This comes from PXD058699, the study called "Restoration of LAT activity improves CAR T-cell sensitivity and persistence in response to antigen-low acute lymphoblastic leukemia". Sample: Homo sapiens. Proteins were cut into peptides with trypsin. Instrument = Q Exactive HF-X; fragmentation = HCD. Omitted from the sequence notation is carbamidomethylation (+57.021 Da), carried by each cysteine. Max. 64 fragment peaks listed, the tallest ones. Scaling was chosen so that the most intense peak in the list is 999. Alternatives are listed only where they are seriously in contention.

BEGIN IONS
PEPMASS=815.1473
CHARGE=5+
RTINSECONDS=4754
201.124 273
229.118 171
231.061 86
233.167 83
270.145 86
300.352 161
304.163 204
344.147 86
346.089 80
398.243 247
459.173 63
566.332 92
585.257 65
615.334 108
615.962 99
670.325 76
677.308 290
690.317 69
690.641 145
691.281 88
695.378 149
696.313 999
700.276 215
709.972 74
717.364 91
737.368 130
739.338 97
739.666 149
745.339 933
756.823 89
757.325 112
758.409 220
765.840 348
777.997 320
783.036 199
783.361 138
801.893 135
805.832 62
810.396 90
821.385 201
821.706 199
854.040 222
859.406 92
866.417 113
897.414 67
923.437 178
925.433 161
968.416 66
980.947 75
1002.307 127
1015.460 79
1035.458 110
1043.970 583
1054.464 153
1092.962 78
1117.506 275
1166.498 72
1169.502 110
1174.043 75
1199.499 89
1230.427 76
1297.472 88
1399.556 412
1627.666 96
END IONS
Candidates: {"KPATPAEDDEDDDIDLFGS(ph)DNEEEDKEAAQLREER": "confident"}
Mods: phosphorylation on S19
Intensity explained: 54%
Bond coverage: 20 of 34
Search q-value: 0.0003
Protein match: Elongation factor 1-delta (EEF1D, P29692)
Neutral mass: 4070.700 Da
Explained peaks:
  201.124 internal DI-CO
  229.118 internal DI
  231.061 internal DD
  270.145 internal PAT
  304.163 y2
  344.147 internal DDI
  346.089 internal DDD
  398.243 b4
  459.173 internal DDDI
  566.332 b6
  585.257 b11(2+)
  615.334 y10(2+)
  615.962 y15(3+)
  691.281 b13-H2O(2+)
  695.378 b7
  700.276 b13(2+)
  709.972 y17(3+)
  737.368 y12(2+)
  756.823 b14(2+)
  757.325 b14(2+) iso1
  777.997 y19(3+)
  801.893 y13(2+)
  805.832 b15-NH3(2+)
  810.396 b8
  854.040 y21(3+)
  866.417 y14(2+)
  923.437 y15(2+)
  925.433 b9
  968.416 y24(3+)
  980.947 y16(2+)
  1015.460 y17-H3PO4(2+)
  1043.970 y18-H3PO4(2+)
  1054.464 b10
  1092.962 y18(2+)
  1117.506 y19-H3PO4(2+)
  1166.498 y19(2+)
  1169.502 b11
  1174.043 y20-H3PO4(2+)
  1399.556 b13
  1627.666 b15